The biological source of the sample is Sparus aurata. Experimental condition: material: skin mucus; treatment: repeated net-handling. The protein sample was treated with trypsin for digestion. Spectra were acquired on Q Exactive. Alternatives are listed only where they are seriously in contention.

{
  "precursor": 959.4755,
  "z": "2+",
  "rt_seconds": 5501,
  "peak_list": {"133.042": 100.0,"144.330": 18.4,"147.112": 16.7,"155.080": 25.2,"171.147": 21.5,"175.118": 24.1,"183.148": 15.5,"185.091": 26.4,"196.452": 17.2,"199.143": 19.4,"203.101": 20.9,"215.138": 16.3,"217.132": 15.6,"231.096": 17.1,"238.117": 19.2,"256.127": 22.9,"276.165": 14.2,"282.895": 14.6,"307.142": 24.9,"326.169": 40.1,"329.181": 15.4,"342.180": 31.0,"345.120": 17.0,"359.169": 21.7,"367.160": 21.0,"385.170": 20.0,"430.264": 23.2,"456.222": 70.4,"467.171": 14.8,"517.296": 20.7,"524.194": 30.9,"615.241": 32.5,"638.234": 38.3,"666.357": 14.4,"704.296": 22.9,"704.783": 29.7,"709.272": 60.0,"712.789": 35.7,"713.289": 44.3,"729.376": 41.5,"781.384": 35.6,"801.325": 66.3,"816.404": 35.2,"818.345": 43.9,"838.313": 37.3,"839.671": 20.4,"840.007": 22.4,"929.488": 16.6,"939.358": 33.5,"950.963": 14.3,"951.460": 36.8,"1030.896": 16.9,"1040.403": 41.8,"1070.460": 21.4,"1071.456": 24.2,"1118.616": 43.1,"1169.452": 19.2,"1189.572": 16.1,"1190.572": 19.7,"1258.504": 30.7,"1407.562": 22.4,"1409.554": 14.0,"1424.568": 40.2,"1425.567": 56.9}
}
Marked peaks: y1 +K (147.11) | y4 +PVS (430.26) | y5 +S (517.30) | y8 +SPD (816.40) | y9 +L (929.49) | b2 +VV (199.14) | b8 (729.38) | b12 (1189.57) | a2 (171.15) | precursor-NH3 2+ (950.96) | b12 M+1 (1190.57)
Best match: VVSAASDVEMLSPDSPVSK, probability 90%
Formula: C81H136N20O31S | Theoretical neutral mass: 1916.9401 Da | Matched intensity: 13% | Source protein: poly(ADP-ribose) glycohydrolase (PARG, A0A671Y3X9) | Residues: 132-150 | Organism: Sparus aurata | Stretches of unproven order: S3-V8, E9-M10, P13-D14, P16-S18